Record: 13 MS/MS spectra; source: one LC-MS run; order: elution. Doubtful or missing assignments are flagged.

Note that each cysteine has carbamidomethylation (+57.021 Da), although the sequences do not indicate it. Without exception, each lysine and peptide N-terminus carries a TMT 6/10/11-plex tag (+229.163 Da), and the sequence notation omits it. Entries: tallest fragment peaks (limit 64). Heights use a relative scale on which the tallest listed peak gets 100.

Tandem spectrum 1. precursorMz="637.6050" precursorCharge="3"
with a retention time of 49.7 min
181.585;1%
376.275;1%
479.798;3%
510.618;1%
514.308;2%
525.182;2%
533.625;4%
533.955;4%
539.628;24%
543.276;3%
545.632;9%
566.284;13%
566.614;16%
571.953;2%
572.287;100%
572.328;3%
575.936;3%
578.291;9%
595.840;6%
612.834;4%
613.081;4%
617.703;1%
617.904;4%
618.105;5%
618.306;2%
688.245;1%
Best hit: KFSHS[Phospho]YS[Phospho]RNS[Phospho], 75%; KFS[Phospho]HSYS[Phospho]RNS[Phospho], 15%
Measured neutral mass: 1909.793 Da
Fragment annotation under the best match: 595.840 (b6-H3PO4++), 479.798 (b4++), 514.308 (b5-H3PO4++), 525.182 (y4-H3PO4+), 688.245 (y5-H3PO4+)

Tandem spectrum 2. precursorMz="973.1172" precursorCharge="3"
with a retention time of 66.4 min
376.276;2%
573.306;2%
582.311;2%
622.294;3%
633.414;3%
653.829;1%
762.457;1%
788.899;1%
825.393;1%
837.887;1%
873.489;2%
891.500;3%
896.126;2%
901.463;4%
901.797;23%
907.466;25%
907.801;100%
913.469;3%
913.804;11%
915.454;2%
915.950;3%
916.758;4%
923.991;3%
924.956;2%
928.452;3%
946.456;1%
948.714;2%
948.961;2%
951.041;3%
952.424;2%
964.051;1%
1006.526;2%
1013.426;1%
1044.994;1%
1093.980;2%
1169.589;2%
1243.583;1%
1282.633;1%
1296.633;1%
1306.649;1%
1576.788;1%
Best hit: S[Phospho]MNEKDS[Phospho]SIHYDEEGTVK with an M+1 precursor, 50%; S[Phospho]MNEKDSS[Phospho]IHYDEEGTVK with an M+1 precursor, 40%
Measured neutral mass: 2916.330 Da (M+1 peak)
Fragment annotation under the best match: 891.500 (y6+), 622.294 (b6++), 633.414 (y4+), 873.489 (y6-H2O+), 1006.526 (y7+), 573.306 (b6-H3PO4++), 1169.589 (y8+), 376.276 (y1+), 1306.649 (y9+), 653.829 (y9++), 762.457 (y5+), 1243.583 (b6+), 1013.426 (b12++), 825.393 (b10-H3PO4++)

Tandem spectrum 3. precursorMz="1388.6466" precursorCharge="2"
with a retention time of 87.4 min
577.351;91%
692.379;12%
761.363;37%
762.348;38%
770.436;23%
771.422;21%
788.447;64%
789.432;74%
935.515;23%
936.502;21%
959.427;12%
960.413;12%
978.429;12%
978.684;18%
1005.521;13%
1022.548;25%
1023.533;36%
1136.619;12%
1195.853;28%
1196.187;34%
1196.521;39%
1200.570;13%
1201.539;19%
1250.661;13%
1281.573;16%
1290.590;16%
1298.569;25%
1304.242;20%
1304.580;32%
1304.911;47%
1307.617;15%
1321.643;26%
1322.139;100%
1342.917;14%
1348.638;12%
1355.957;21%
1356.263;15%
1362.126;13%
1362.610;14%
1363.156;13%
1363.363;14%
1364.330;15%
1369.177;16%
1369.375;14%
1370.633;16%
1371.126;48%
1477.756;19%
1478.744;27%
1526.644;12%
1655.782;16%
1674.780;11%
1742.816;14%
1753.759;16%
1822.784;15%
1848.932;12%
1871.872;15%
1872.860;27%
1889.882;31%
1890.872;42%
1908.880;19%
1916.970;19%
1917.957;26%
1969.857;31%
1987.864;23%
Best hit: NTSNDS[Phospho]EQINNNLSFPN[Deamidated]SNK, 90%
Error: +1.2 ppm | Matched intensity: 39% | Measured neutral mass: 2775.279 Da
Fragment annotation: 577.351 (y3+), 789.432 (y5+), 1890.872 (b15-H3PO4+ iso1), 761.363 (b5+), 1023.533 (y7+), 1889.882 (b15-H3PO4+), 1969.857 (b15-H2O+), 1478.744 (y11+), 1917.957 (y15-H3PO4+), 1987.864 (b15+), 936.502 (y6+), 771.422 (y5-H2O+), 1655.782 (b13-H3PO4+), 1753.759 (b13+), 1822.784 (b14-H2O+), 1742.816 (b14-H3PO4+), 1005.521 (y7-H2O+), 1200.570 (b9-H3PO4+), 1250.661 (y9+), 1848.932 (y14+), 1526.644 (b11+), 692.379 (y4+), 959.427 (b7-H3PO4+), 1136.619 (y8+)

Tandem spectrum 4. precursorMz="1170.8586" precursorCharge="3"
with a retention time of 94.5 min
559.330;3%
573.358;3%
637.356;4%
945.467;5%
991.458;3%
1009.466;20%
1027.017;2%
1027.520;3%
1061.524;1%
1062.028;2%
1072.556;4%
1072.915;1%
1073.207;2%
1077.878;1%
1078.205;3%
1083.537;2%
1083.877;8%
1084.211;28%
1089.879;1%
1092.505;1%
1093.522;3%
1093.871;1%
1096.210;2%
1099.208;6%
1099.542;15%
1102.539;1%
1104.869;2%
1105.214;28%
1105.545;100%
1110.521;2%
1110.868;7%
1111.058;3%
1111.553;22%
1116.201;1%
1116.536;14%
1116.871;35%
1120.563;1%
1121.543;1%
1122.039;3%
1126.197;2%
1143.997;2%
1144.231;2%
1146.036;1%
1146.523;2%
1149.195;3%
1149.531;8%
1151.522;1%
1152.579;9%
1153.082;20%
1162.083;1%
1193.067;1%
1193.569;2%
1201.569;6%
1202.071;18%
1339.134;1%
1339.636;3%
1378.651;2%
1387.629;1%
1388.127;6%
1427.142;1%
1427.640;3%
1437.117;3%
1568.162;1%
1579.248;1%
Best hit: LSEPAHEESIYFTYRS[Phospho]VT[Phospho]PCDM[Oxidation]NK with an M+2 precursor, 55%; LSEPAHEES[Phospho]IYFTYRSVT[Phospho]PCDM[Oxidation]NK with an M+2 precursor, 20%; LSEPAHEESIYFT[Phospho]YRSVT[Phospho]PCDM[Oxidation]NK with an M+2 precursor, 5%
Measured neutral mass: 3509.554 Da (M+2 peak)
Fragment annotation under the best match: 1111.553 (b17-H3PO4++ iso1), 1009.466 (y6+), 1202.071 (b18-H3PO4++ iso1), 1201.569 (b18-H3PO4++), 1388.127 (b21-H3PO4++ iso1), 945.467 (y6-CH4SO+), 637.356 (y3+), 1027.520 (b15++ iso1), 1111.058 (b17-H3PO4++), 559.330 (b3+), 991.458 (y6-H2O+), 573.358 (y3-CH4SO+), 1110.521 (b16++), 1062.028 (b16-H3PO4++ iso1), 1027.017 (b15++), 1092.505 (y7-H3PO4+), 1387.629 (b21-H3PO4++), 1061.524 (b16-H3PO4++)

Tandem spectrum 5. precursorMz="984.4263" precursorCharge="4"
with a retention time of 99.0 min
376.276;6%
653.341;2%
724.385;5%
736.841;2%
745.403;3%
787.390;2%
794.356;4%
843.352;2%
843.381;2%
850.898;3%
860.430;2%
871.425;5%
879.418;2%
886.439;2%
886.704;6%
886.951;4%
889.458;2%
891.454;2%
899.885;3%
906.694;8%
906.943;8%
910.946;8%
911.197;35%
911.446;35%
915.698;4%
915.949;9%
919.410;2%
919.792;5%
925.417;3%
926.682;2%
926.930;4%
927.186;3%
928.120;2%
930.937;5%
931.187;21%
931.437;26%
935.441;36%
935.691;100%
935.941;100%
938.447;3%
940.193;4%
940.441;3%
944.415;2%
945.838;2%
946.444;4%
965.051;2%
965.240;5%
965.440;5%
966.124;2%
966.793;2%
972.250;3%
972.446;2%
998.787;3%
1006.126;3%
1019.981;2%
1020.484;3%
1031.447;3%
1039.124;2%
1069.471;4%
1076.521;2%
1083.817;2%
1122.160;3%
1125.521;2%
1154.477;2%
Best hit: HLEDLERS[Phospho]NS[Phospho]DIYSES[Phospho]QKFDNAS[Phospho]DK, 50%; HLEDLERS[Phospho]NS[Phospho]DIYS[Phospho]ESQKFDNAS[Phospho]DK, 35%
Measured neutral mass: 3933.676 Da
Fragment annotation under the best match: 376.276 (y1+), 724.385 (b4+), 1069.471 (b21+++), 794.356 (b11-H3PO4++), 1020.484 (y13-H3PO4++ iso1), 938.447 (y12-H3PO4++), 1031.447 (b20+++), 899.885 (b12++), 850.898 (b12-H3PO4++), 745.403 (y5-H3PO4+), 843.381 (y5+), 843.352 (b11++), 1076.521 (y14-H3PO4++), 1019.981 (y13-H3PO4++), 860.430 (y6-H3PO4+), 736.841 (b10-H3PO4++), 787.390 (y9-NH3++), 653.341 (b9-H3PO4++), 1125.521 (y14++)

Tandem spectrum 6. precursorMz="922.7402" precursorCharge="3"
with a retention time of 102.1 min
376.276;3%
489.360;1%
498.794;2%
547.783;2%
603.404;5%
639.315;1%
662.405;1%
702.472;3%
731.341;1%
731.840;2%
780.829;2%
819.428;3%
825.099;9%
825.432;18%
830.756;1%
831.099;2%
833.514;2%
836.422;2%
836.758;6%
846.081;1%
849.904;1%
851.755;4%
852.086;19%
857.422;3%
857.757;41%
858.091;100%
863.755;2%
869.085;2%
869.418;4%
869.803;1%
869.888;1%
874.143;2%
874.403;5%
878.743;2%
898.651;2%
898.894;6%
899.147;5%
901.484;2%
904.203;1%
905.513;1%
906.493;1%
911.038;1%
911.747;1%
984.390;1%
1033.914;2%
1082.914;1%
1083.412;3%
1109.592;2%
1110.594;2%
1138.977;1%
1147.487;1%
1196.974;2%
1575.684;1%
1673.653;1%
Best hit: S[Phospho]NISRNIS[Phospho]NS[Phospho]DM[Oxidation]EMVNLK, 50%; SNIS[Phospho]RNIS[Phospho]NS[Phospho]DM[Oxidation]EMVNLK, 30%
Measured neutral mass: 2765.199 Da
Fragment annotation under the best match: 603.404 (y3+), 376.276 (y1+), 702.472 (y4+), 833.514 (y5+), 1110.594 (y7+ iso1), 547.783 (b7++), 498.794 (b7-H3PO4++), 1109.592 (y7+), 639.315 (b9-H3PO4++), 489.360 (y2+)

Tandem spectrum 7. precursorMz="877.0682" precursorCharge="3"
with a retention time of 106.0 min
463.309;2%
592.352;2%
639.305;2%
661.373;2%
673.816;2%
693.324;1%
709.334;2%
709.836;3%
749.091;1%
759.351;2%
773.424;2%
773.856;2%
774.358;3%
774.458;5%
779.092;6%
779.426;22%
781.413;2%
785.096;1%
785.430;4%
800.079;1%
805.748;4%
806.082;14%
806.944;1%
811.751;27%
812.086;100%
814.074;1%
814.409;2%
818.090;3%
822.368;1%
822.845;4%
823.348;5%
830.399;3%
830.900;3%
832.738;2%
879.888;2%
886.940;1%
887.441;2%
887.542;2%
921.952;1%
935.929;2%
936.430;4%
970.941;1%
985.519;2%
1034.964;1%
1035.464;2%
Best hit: S[Phospho]FCSEKS[Phospho]AEILS[Phospho]ESK, 50%; SFCS[Phospho]EKS[Phospho]AEILS[Phospho]ESK, 45%
Measured neutral mass: 2628.183 Da
Fragment annotation under the best match: 774.458 (y5-H3PO4+), 823.348 (b9++ iso1), 822.845 (b9++), 936.430 (b11++ iso1), 830.900 (b10-H3PO4++ iso1), 774.358 (b9-H3PO4++ iso1), 830.399 (b10-H3PO4++), 709.836 (b8-H3PO4++ iso1), 887.542 (y6-H3PO4+), 661.373 (y4-H3PO4+), 709.334 (b8-H3PO4++), 639.305 (b6++), 773.856 (b9-H3PO4++), 985.519 (y6+), 887.441 (b11-H3PO4++ iso1), 463.309 (y2+), 673.816 (b7-H3PO4++), 935.929 (b11++), 759.351 (y4+), 592.352 (y3+), 1035.464 (b13-H3PO4++ iso1), 886.940 (b11-H3PO4++), 693.324 (b4-H3PO4+), 822.368 (b5-H3PO4+), 1034.964 (b13-H3PO4++)

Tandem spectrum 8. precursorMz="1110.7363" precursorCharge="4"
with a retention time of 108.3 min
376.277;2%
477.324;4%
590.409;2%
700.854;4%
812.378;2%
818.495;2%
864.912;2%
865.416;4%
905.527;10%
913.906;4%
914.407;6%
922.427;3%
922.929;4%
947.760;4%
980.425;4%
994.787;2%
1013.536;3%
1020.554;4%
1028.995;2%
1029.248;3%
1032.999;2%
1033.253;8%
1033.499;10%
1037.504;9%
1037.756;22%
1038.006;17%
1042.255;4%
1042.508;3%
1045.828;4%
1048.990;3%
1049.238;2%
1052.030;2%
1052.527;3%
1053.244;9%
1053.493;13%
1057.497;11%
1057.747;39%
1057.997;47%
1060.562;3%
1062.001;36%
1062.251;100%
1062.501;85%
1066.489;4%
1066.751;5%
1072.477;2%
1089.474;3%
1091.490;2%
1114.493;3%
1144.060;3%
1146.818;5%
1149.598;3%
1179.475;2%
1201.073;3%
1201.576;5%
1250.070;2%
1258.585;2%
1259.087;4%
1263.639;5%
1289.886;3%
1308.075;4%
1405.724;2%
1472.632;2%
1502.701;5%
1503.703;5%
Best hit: STS[Phospho]NIGIELYDNEKNS[Phospho]DDS[Phospho]CVHNEDSNNLTK, 40%; ST[Phospho]SNIGIELYDNEKNS[Phospho]DDS[Phospho]CVHNEDSNNLTK, 20%; S[Phospho]TSNIGIELYDNEKNS[Phospho]DDS[Phospho]CVHNEDSNNLTK, 20%
Measured neutral mass: 4438.916 Da
Fragment annotation under the best match: 905.527 (y6+), 914.407 (y13++ iso1), 1503.703 (b11+ iso1), 1201.576 (b17-H3PO4++ iso1), 1263.639 (y9+), 1502.701 (b11+), 913.906 (y13++), 1020.554 (y7+), 477.324 (y2+), 1259.087 (b18-H3PO4++ iso1), 865.416 (y13-H3PO4++ iso1), 922.929 (y14-H3PO4++ iso1), 700.854 (y10++), 922.427 (y14-H3PO4++), 1052.527 (b14++ iso1), 1201.073 (b17-H3PO4++), 1149.598 (y8+), 1250.070 (b17++), 590.409 (y3+), 812.378 (b5+), 376.277 (y1+), 818.495 (y5+), 1258.585 (b18-H3PO4++), 864.912 (y13-H3PO4++), 1052.030 (b14++)

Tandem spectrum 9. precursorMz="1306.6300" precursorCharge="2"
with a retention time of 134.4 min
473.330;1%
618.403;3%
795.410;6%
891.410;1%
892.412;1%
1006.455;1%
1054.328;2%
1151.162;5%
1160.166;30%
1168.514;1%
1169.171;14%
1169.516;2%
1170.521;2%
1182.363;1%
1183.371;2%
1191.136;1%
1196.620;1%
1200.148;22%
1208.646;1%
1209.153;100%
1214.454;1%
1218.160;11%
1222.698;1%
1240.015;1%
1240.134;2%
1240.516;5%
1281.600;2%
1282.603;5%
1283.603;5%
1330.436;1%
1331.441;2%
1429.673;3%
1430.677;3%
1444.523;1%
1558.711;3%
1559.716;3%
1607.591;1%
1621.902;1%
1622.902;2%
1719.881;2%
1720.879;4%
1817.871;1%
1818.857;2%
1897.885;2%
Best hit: SYSLDS[Phospho]KS[Phospho]IIS[Phospho]DELK, 45%
Measured neutral mass: 2611.245 Da
Fragment annotation: 795.410 (b5+), 1720.879 (y10-H3PO4+ iso1), 618.403 (y3+), 1719.881 (y10-H3PO4+), 1817.871 (y10+)

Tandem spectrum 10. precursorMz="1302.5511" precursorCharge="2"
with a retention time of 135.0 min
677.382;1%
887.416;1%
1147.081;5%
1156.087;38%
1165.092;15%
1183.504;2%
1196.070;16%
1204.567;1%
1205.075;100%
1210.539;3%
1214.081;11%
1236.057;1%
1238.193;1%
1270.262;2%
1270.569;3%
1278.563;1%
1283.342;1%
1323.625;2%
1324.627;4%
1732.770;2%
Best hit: SMEYFHADIS[Phospho]QIS[Phospho]S[Phospho]YK, 40%; SMEYFHADIS[Phospho]QISS[Phospho]Y[Phospho]K, 5%; SMEYFHADIS[Phospho]QIS[Phospho]SY[Phospho]K, 5%
Measured neutral mass: 2603.088 Da
Fragment annotation under the best match: 1210.539 (b8+), 1323.625 (b9+), 1183.504 (y7-H3PO4+), 887.416 (b5+)

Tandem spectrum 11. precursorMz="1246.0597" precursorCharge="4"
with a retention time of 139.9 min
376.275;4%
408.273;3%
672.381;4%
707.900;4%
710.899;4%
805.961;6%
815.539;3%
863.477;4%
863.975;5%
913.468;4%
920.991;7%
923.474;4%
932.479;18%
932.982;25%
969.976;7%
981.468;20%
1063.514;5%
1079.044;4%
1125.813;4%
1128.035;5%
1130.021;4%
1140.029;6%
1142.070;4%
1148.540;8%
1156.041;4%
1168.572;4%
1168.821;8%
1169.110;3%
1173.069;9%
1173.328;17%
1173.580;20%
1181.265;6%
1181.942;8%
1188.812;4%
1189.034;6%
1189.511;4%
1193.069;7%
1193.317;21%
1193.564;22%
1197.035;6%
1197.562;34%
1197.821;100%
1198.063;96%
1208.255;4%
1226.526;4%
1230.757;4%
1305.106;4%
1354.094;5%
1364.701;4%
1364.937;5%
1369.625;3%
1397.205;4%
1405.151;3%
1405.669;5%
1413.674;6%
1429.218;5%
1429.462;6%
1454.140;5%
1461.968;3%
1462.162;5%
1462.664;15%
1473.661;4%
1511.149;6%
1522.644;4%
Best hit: LKDEGNVEALT[Phospho]DDGEEGS[Phospho]INEADPYSDYFSS[Phospho]DSKK, 25%; LKDEGNVEALT[Phospho]DDGEEGS[Phospho]INEADPYSDYFSSDS[Phospho]KK, 25%; LKDEGNVEALT[Phospho]DDGEEGS[Phospho]INEADPYS[Phospho]DYFSSDSKK, 20%; LKDEGNVEALT[Phospho]DDGEEGS[Phospho]INEADPYSDYFS[Phospho]SDSKK, 20%
Measured neutral mass: 4980.210 Da
Fragment annotation under the best match: 932.982 (y12-H3PO4++ iso1), 981.468 (y12++), 932.479 (y12-H3PO4++), 969.976 (b13++), 920.991 (b13-H3PO4++), 805.961 (b11-H3PO4++), 863.975 (b12-H3PO4++ iso1), 863.477 (b12-H3PO4++), 1130.021 (y15-H2O++), 376.275 (y1+), 707.900 (b9++), 1156.041 (b17++), 672.381 (b8++), 815.539 (b3+), 408.273 (b3++)

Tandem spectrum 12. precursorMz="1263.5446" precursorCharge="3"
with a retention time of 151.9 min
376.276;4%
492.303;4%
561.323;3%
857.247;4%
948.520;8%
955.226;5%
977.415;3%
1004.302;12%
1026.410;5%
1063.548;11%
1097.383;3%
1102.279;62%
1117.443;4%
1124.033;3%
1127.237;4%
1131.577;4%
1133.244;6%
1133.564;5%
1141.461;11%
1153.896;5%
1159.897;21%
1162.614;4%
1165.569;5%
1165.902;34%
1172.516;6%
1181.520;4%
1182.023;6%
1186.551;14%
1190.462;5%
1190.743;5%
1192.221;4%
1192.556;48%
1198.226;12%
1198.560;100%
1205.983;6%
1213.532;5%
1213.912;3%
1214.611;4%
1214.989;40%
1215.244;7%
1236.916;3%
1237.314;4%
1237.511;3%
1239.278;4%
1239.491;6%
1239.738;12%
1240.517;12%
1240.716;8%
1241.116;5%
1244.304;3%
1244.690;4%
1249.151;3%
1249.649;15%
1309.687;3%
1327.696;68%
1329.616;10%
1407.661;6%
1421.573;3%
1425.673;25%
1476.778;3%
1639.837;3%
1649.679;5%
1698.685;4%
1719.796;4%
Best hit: YVS[Phospho]S[Phospho]S[Phospho]SDKDES[Phospho]SVYNISVDEENSLK, 50%; YVS[Phospho]S[Phospho]S[Phospho]SDKDESS[Phospho]VYNISVDEENSLK, 35%
Measured neutral mass: 3787.612 Da
Fragment annotation under the best match: 1249.649 (y9+), 1063.548 (y7+), 948.520 (y6+), 1026.410 (b13-H3PO4++), 492.303 (b2+), 1698.685 (y24++), 1162.614 (y8+), 376.276 (y1+), 1097.383 (b7-H3PO4+), 561.323 (b3-H3PO4+), 1639.837 (y12+), 1476.778 (y11+)

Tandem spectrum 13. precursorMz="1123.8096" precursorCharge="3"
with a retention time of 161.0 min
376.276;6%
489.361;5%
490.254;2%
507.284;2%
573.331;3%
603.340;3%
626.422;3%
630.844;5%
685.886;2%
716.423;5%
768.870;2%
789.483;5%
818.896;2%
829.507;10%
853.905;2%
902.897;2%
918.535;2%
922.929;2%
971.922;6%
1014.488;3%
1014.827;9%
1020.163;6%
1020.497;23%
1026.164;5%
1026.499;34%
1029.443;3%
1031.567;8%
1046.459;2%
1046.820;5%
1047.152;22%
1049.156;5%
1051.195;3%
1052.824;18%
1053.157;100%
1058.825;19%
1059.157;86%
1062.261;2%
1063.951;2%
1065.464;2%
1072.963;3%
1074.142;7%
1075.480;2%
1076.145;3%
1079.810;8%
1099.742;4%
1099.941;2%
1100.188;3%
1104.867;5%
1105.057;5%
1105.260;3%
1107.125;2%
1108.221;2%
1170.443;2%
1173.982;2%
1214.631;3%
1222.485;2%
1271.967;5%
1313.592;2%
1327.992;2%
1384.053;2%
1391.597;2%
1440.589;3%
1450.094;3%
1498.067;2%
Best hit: EMLLLSDS[Phospho]NS[Phospho]S[Phospho]STCDDENIYHLK, 20%; EMLLLSDS[Phospho]NSS[Phospho]S[Phospho]TCDDENIYHLK, 20%; EMLLLSDS[Phospho]NS[Phospho]SS[Phospho]TCDDENIYHLK, 20%; EMLLLSDSNS[Phospho]S[Phospho]S[Phospho]TCDDENIYHLK, 10%
Measured neutral mass: 3368.407 Da
Fragment annotation under the best match: 829.507 (b5+), 1031.567 (b7+), 376.276 (y1+), 630.844 (y8++), 789.483 (y4+), 716.423 (b4+), 489.361 (y2+), 1214.631 (b9-H3PO4+), 626.422 (y3+), 573.331 (y7++), 603.340 (b3+), 1440.589 (y21++), 490.254 (b2+), 853.905 (y12-NH3++), 818.896 (y11++), 1391.597 (y21-H3PO4++), 1384.053 (y20++)

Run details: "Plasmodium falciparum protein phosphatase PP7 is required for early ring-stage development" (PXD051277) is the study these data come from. Taxon: Plasmodium falciparum 3D7. Recorded for this sample: strain: 3D7 DiCre PP7-HA:loxP; material: schizonts (saponin-lysed parasite pellet); medium: RPMI 1640 with Albumax II in human erythrocytes; extract: SMOAC phosphopeptide enrichment, basic reversed-phase fractionation; tmt channels: vehicle (DMSO) vs rapamycin-induced PP7 disruption, 5 each; fraction: fraction 4. The digest was prepared with trypsin. How were the spectra acquired? On Orbitrap Eclipse, using CID.